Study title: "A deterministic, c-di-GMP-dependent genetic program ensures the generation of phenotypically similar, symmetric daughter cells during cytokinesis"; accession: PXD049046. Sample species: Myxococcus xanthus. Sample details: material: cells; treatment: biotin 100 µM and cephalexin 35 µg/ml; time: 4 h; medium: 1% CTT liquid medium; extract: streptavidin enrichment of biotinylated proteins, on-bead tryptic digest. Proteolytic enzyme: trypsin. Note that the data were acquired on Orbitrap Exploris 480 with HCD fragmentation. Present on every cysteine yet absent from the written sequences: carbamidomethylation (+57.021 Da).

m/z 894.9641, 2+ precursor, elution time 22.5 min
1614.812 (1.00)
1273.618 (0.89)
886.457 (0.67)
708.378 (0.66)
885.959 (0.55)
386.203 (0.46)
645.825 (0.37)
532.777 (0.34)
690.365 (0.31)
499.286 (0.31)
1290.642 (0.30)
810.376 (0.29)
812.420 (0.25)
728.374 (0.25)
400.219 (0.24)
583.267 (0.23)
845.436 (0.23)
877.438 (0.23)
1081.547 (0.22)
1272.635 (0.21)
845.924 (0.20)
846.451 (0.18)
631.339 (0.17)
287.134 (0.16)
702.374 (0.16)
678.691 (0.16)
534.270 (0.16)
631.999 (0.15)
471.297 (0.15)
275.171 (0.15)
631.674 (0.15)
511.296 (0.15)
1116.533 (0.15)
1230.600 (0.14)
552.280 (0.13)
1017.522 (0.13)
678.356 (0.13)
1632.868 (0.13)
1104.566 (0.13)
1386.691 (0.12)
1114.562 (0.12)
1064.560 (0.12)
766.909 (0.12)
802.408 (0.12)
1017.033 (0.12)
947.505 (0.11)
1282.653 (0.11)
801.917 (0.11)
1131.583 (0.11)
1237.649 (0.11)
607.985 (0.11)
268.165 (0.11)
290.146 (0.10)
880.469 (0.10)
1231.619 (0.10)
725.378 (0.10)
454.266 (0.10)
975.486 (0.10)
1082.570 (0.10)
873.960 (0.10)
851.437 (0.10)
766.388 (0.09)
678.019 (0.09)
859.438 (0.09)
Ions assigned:
| m/z | ion |
|---|---|
| 287.134 | int(SAQ) |
| 290.146 | y_2+ |
| 386.203 | b_4+ |
| 400.219 | int(SAQL) |
| 499.286 | b_5+ |
| 532.777 | y_9++ |
| 534.270 | y_4-H2O+ |
| 552.280 | y_4+ |
| 645.825 | y_11++ |
| 690.365 | y_5-H2O+ |
| 702.374 | y_12++ |
| 708.378 | y_5+ |
| 725.378 | b_7+ |
| 766.388 | y_13++ |
| 801.917 | y_14++ |
| 845.436 | y_15++ |
| 885.959 | precursor-H2O++ |
| 886.457 | precursor-NH3++ |
| 975.486 | y_8-H2O+ |
| 1064.560 | y_9+ |
| 1081.547 | b_11+ |
| 1237.649 | b_12+ |
| 1272.635 | y_11-H2O+ |
| 1273.618 | y_11-NH3+ |
| 1290.642 | y_11+ |
| 1386.691 | y_12-NH3+ |
| 1614.812 | b_15+ |
Leading candidate: VSAQLPEAVADRYVDR [0.99]
Modified residues: none; Elemental formula: C77H125N23O26; Bond coverage: 10 of 15; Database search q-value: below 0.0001; From protein: NADH-quinone oxidoreductase subunit C (nuoC, A0A4Y6CT84); Taxon: Myxococcus xanthus; Order not fixed by the main ion series: P6-E7, A8-D11, Y13-V14